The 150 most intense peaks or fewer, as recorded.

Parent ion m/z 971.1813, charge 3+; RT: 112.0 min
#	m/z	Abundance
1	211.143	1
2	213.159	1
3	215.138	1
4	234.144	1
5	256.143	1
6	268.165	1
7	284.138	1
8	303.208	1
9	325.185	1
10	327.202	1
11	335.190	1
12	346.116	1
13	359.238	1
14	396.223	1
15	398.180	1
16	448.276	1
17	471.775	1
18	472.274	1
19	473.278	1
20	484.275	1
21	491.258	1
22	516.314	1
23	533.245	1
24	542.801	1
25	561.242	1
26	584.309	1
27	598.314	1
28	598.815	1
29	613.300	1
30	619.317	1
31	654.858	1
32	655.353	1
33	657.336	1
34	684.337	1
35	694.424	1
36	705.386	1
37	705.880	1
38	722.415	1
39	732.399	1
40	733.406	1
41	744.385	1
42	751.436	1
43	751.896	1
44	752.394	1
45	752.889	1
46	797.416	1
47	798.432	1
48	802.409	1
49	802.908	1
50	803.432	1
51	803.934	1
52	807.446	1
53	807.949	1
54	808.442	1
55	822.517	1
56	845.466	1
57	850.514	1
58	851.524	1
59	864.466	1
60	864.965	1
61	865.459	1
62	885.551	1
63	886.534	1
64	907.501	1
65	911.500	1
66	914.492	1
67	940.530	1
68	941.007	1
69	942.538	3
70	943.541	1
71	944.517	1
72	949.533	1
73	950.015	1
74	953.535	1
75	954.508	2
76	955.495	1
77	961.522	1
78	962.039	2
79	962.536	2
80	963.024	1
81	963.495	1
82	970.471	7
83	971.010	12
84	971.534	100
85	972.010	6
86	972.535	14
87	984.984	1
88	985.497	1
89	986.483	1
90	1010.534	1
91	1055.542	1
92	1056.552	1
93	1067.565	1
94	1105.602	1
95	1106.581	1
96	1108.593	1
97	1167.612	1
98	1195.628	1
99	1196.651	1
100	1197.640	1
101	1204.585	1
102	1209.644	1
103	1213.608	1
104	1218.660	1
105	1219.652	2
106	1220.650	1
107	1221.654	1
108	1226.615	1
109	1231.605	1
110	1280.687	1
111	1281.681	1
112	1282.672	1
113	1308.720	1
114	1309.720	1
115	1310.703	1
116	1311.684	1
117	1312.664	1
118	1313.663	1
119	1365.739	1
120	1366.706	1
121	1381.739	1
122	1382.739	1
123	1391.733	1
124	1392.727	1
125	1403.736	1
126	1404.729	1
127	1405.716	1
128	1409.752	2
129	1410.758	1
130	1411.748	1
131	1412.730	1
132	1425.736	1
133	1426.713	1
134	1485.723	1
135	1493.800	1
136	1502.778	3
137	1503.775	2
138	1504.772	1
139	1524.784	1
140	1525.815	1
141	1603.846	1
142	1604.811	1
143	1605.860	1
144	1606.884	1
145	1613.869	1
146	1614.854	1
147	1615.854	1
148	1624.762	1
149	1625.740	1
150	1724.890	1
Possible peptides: {"VVREPIGVC(+57.02)GQITPWNYPLLQASWK": "near certain"}
Modifications: carbamidomethylation on C9; Elemental formula: C135H207N35O35S; Precursor error: +0.2 ppm; Bond coverage: 14 of 24; Source protein: Betaine-aldehyde dehydrogenase (BATR1942_13345, A0ABM5M0A5); Residues: 136-160; Organism: Bacillus atrophaeus
Fragment annotation:
| m/z | ion |
|---|---|
| 268.165 | internal PIG |
| 346.116 | internal C(+57.02)GQ |
| 398.180 | internal PWN |
| 471.775 | y8²⁺ |
| 491.258 | y4 |
| 561.242 | internal PWNY |
| 598.314 | b11²⁺ |
| 598.815 | b11²⁺ M+1 |
| 619.317 | y5 |
| 654.858 | b12²⁺ |
| 694.424 | b6 |
| 705.386 | b13²⁺ |
| 732.399 | y6 |
| 733.406 | y6 M+1 |
| 751.436 | b7 |
| 751.896 | y12²⁺ |
| 752.394 | y12²⁺ M+1 |
| 802.409 | y13²⁺ |
| 802.908 | y13²⁺ M+1 |
| 822.517 | a8 |
| 850.514 | b8 |
| 851.524 | b8 M+1 |
| 914.492 | y15-NH3²⁺ |
| 942.538 | y8 |
| 943.541 | y8 M+1 |
| 1010.534 | b9 |
| 1067.565 | b10 |
| 1105.602 | y9 |
| 1195.628 | b11 |
| 1219.652 | y10 |
| 1220.650 | y10 M+1 |
| 1221.654 | y10 M+2 |
| 1308.720 | b12 |
| 1309.720 | b12 M+1 |
| 1391.733 | b13-H2O |
| 1392.727 | b13-H2O M+1 |
| 1409.752 | b13 |
| 1410.758 | b13 M+1 |
| 1485.723 | y12-NH3 |
| 1502.778 | y12 |
| 1503.775 | y12 M+1 |
| 1504.772 | y12 M+2 |
| 1603.846 | y13 |

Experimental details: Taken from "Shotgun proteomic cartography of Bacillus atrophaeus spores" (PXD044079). The material is from Bacillus atrophaeus ATCC 9372. The sample: strain: ATCC 9372; material: spores; extract: SDS-PAGE single band, trypsin digest. Digestion enzyme: trypsin. The instrument used was Q Exactive HF.